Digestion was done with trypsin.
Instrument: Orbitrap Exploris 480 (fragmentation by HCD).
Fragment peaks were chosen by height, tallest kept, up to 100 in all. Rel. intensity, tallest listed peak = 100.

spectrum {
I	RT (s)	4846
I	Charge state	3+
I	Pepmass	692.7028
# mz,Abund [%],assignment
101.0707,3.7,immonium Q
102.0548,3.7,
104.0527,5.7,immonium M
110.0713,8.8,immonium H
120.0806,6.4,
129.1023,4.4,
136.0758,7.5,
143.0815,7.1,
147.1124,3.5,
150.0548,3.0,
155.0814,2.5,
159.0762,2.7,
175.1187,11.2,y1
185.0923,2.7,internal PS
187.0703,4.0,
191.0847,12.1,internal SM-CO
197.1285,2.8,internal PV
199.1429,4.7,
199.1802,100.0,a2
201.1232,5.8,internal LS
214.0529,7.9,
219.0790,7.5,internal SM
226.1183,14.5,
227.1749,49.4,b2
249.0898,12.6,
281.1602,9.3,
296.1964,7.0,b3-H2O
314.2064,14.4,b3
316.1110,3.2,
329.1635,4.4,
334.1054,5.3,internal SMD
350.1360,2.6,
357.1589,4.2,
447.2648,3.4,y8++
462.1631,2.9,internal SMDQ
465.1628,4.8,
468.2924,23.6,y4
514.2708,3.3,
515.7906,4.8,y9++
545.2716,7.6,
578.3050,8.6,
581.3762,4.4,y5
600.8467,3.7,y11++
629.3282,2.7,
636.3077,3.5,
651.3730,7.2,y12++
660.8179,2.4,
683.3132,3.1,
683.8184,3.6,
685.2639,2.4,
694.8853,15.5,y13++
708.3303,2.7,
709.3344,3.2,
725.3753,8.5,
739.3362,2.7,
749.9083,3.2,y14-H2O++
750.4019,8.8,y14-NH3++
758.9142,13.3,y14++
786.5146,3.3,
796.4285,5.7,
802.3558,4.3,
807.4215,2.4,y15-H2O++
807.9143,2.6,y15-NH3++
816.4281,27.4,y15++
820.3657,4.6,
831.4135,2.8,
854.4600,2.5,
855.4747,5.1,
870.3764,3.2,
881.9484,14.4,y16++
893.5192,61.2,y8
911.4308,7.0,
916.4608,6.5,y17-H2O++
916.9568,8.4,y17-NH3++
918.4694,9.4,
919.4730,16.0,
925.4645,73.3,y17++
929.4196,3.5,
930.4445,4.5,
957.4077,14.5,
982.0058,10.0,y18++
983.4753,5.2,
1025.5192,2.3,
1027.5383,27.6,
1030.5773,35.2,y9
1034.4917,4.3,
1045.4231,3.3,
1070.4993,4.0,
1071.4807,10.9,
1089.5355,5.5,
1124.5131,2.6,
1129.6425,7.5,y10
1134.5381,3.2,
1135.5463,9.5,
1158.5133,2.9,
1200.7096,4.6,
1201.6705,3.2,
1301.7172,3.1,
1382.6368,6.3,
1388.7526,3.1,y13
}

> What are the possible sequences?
{"ILSMDQSTAVHPSQLPPVR": 0.99}
Probably mixed in: TM(+15.99)TDPLGDM(+15.99)LTR [z=2] - b2 249.0898, b3 350.1360, b4 465.1628, y6 708.3303, y8 918.4694, y10 1134.5381